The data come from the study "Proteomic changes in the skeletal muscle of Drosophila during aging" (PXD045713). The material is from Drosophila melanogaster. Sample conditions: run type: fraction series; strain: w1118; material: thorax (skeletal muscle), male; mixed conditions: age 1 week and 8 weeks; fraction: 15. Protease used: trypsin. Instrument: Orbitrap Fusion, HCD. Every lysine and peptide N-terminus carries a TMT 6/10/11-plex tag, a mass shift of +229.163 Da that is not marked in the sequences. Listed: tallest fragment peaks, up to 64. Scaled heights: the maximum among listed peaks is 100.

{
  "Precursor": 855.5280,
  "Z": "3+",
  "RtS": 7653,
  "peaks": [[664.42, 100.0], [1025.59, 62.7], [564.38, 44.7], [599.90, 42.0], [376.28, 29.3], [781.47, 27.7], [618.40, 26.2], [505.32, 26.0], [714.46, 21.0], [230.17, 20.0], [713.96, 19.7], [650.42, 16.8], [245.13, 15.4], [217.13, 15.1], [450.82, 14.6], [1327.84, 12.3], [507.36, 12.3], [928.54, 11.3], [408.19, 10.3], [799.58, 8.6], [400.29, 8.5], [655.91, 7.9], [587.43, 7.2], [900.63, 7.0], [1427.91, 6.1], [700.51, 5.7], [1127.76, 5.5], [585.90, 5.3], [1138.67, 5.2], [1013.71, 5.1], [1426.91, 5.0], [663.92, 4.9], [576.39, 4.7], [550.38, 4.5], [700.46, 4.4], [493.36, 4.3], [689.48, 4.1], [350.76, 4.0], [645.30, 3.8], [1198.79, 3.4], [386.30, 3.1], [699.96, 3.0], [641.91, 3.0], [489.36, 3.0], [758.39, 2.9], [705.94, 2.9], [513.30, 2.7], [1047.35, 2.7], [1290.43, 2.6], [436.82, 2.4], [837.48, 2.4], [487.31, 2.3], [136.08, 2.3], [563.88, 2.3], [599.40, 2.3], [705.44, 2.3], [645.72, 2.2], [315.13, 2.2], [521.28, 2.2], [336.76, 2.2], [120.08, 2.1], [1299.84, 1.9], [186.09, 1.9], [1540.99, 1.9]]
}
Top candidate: KLVTLNAEVIPFYLEK
Estimated probability: 99%
PTMs: only the fixed ones
Calculated monoisotopic mass: 2563.5598 Da
Precursor error: +0.9 ppm
Intensity explained: 87%
Backbone bonds with an ion: 15 of 15
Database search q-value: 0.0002
Species: Drosophila melanogaster
Stretches of unproven order: none
Assigned peaks: 120.08 -> immonium F | 136.08 -> immonium Y | 186.09 -> internal NA | 217.13 -> internal PF-CO | 230.17 -> cleaved tag | 245.13 -> internal PF | 315.13 -> internal NAE | 350.76 -> b2^2+ | 376.28 -> y1 | 400.29 -> b3^2+ | 408.19 -> internal PFY | 450.82 -> b4^2+ | 487.31 -> y2-H2O | 505.32 -> y2 | 507.36 -> b5^2+ | 513.30 -> y6^2+ | 521.28 -> internal IPFY | 564.38 -> b6^2+ | 587.43 -> b1 | 599.90 -> b7^2+ | 618.40 -> y3 | 655.91 -> b8-NH3^2+ | 664.42 -> b8^2+ | 700.51 -> b2 | 705.44 -> b9-NH3^2+ | 705.94 -> b9-NH3^2+ 13C | 713.96 -> b9^2+ | 714.46 -> b9^2+ 13C | 781.47 -> y4 | 799.58 -> b3 | 900.63 -> b4 | 928.54 -> y5 | 1013.71 -> b5 | 1025.59 -> y6 | 1127.76 -> b6 | 1138.67 -> y7 | 1198.79 -> b7 | 1299.84 -> a8 | 1327.84 -> b8 | 1426.91 -> b9 | 1427.91 -> b9 13C